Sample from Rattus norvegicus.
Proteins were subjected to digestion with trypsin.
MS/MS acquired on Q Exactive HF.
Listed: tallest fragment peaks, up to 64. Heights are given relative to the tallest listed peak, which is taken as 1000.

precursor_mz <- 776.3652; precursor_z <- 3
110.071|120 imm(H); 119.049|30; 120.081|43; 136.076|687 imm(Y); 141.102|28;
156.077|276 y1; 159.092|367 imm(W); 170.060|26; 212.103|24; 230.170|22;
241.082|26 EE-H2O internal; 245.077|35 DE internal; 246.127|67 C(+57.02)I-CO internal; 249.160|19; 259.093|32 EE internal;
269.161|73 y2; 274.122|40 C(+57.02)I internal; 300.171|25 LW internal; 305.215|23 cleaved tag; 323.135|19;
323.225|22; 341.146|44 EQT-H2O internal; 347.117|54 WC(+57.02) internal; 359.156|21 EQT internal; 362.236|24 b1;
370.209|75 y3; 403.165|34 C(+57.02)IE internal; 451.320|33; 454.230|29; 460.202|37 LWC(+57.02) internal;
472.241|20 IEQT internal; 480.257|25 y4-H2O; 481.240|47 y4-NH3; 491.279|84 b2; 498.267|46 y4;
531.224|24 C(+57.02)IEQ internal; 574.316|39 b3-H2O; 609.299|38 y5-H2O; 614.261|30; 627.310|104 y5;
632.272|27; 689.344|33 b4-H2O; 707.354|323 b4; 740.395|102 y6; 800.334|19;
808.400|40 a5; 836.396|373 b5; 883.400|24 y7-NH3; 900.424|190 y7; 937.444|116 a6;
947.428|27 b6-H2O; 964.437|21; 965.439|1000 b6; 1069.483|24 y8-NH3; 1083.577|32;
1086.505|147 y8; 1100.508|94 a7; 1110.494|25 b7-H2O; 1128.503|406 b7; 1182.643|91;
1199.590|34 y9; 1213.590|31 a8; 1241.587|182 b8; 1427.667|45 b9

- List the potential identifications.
  (+304.21)-GETDEEYLWC(+57.02)IEQTLH (prob. 99%)

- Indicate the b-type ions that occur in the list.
  b1, b2, b4, b5, b6, b7, b8 and b9.

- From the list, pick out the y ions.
  y1, y2, y3, y4, y5, y6, y7, y8 and y9.